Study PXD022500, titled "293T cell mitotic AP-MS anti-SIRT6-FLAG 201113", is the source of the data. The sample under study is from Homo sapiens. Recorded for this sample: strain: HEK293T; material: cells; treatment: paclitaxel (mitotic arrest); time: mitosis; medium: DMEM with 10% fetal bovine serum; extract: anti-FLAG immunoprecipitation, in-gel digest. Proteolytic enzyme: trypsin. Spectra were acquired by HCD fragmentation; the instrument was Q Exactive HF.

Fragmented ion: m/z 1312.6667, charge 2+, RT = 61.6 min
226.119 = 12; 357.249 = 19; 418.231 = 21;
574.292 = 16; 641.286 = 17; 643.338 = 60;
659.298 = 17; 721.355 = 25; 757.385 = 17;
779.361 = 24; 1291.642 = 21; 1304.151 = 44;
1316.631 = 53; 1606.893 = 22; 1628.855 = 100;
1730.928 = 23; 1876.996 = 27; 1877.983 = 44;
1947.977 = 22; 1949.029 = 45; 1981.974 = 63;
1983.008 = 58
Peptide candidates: {"SSGTASSVAFTPLQGLEIVNPQAAEK plus a sodium ion in place of a proton (+21.982 Da), site not determined": 0.40}
Explained peaks:
- y15, 1628.855
- b20, 1981.974
- y6, 643.338
- b14-18, 1316.631
- parent-17^2, 1304.151
- y17, 1876.996
- y18, 1947.977
- y4, 418.231
- b8-18, 659.298
- y7, 757.385
- int(PQ), 226.119